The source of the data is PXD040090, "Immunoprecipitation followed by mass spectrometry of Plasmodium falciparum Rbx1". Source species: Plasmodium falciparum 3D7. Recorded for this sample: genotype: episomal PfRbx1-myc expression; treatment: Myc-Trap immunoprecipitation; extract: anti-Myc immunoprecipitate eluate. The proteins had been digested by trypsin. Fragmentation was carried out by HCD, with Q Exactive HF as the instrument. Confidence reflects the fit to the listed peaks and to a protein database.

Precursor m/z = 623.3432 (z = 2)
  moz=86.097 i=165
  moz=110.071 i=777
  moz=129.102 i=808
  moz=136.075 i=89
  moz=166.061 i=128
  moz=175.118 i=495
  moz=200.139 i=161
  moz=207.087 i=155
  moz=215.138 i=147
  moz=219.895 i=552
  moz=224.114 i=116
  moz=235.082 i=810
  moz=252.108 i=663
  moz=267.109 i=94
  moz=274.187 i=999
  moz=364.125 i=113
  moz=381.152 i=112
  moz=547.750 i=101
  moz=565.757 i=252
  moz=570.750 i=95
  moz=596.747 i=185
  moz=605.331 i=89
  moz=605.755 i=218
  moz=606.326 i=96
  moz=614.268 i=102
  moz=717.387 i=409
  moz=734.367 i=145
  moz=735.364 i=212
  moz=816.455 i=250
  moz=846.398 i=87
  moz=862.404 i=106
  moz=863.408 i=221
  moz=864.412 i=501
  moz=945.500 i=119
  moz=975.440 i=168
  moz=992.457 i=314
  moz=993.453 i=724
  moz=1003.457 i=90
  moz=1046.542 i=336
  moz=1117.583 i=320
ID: KATEVTVQDVR [99%]
Molecular formula: C52H92N16O19 | Theoretical neutral mass: 1244.6725 Da | Bonds covered: 7 of 10 | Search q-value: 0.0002 | Precursor neutral mass: 1244.672 Da
Interpreted peaks:
175.12,y1
200.14,b2
274.19,y2
717.39,y6
816.46,y7
945.50,y8
1046.54,y9
1117.58,y10